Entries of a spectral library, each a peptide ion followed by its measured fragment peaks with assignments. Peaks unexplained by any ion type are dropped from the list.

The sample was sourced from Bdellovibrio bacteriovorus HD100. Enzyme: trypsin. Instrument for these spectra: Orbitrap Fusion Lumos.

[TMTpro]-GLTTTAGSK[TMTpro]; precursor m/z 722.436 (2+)
1082.639 = 22 (y8+);
993.553 = 34 (b8+);
969.553 = 54 (y7+);
906.519 = 25 (b7+);
868.503 = 54 (y6+);
849.499 = 56 (b6+);
831.490 = 18 (b6-H2O+);
778.462 = 53 (b5+);
767.457 = 60 (y5+);
760.454 = 25 (b5-H2O+);
713.430 = 57 (p-H2O++);
677.414 = 51 (b4+);
666.411 = 75 (y4+);
659.406 = 16 (b4-H2O+);
595.372 = 100 (y3+);
576.368 = 56 (b3+);
538.352 = 41 (y2+);
475.319 = 65 (b2+);
451.319 = 76 (y1+);
447.323 = 24 (a2+);
362.235 = 54 (b1+);
305.214 = 71 (intact tag)
ID confidence: near certain

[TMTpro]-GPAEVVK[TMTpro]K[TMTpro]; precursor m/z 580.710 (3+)
982.687 = 24 (y3+);
883.620 = 33 (y2+);
857.504 = 54 (b6+);
758.434 = 52 (b5+);
689.948 = 67 (y7++);
659.367 = 74 (b4+);
645.406 = 36 (b7++);
605.903 = 22 (y5++);
541.383 = 35 (y4++);
530.324 = 23 (b3+);
502.329 = 9 (a3+);
491.846 = 9 (y3++);
451.319 = 100 (y1+);
442.313 = 19 (y2++);
397.209 = 7 (int(PAEV));
362.235 = 71 (b1+);
305.214 = 58 (intact tag);
298.140 = 13 (int(PAE))
ID confidence: near certain